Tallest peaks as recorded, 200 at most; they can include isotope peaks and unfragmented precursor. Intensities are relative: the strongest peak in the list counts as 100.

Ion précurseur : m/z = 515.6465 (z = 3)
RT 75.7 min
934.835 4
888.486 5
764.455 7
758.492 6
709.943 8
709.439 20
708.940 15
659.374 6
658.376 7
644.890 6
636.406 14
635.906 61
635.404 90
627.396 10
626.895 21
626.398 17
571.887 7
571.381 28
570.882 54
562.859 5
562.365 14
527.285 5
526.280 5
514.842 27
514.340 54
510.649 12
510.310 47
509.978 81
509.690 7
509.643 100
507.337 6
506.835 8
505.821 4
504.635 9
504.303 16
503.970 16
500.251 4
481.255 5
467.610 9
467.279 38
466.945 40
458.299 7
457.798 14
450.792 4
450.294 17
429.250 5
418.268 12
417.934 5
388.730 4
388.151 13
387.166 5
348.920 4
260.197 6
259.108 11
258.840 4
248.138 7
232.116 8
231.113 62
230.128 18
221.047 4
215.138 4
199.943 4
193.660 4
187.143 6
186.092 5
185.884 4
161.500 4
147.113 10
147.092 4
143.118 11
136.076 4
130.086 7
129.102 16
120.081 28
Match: QFEILRTQLRLK, probability 0.99
PTMs: none
Calculated monoisotopic mass: 1543.9198 Da
Bonds covered: 8 of 11
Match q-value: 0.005
Protein match: Mediator of RNA polymerase II transcription subunit 9 (LOC113504529, A0A7E5WPH9)
Residues: 88-99
Precursor neutral mass: 1543.918 Da
Order taken from the database: Q8-R10
Annotation:
* 120.081 = immonium F
* 129.102 = y1-H2O
* 130.086 = y1-NH3
* 147.113 = y1
* 248.138 = a2
* 259.108 = b2-NH3
* 260.197 = y2
* 387.166 = b3-H2O
* 388.151 = b3-NH3
* 457.798 = y7++
* 458.299 = y7++ isotope
* 500.251 = b4-H2O
* 509.643 = precursor-H2O+++
* 509.978 = precursor-H2O+++ isotope
* 510.310 = precursor-H2O+++ 2nd isotope
* 510.649 = precursor-H2O+++ 3rd isotope
* 562.365 = y9-NH3++
* 570.882 = y9++
* 571.381 = y9++ isotope
* 571.887 = y9++ 2nd isotope
* 626.398 = y10-H2O++
* 626.895 = y10-NH3++
* 627.396 = y10-NH3++ isotope
* 635.404 = y10++
* 635.906 = y10++ isotope
* 636.406 = y10++ 2nd isotope
* 708.940 = y11++
* 709.439 = y11++ isotope
* 709.943 = y11++ 2nd isotope
* 758.492 = y6
* 888.486 = b7

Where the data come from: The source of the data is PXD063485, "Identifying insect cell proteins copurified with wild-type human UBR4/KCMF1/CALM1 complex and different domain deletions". Species: Trichoplusia ni. Recorded for this sample: strain: High Five cells; material: purified recombinant human UBR4/KCMF1/CALM1 complex with copurified insect proteins; extract: HisTrap affinity and size-exclusion purification. Protein cleavage by trypsin. Acquisition: HCD on Orbitrap Exploris 480.